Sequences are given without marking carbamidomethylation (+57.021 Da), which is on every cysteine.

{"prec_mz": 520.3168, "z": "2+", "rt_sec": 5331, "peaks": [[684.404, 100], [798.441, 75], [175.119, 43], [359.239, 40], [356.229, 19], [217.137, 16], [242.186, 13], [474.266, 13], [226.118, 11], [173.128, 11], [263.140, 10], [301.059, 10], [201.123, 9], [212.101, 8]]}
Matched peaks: {"175.119": "y1", "359.239": "y3", "474.266": "y4", "684.404": "y6", "798.441": "y7", "242.186": "b2", "356.229": "b3", "212.101": "internal NP"}
Hits:
  IKNPIDLAR (high, 99%)
Mass error: +0.5 ppm; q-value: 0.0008; Neutral mass: 1038.619 Da; Residues the ladder does not order: I1-K2, P4-I5, L7-A8

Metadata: Experimental condition: organism: Trichodesmium; material: colonies of mixed morphology; setting: open ocean surface, subtropical Atlantic; extract: SDS protein extract, tryptic digest. The protein sample was treated with trypsin for digestion. Instrument: Q Exactive HF.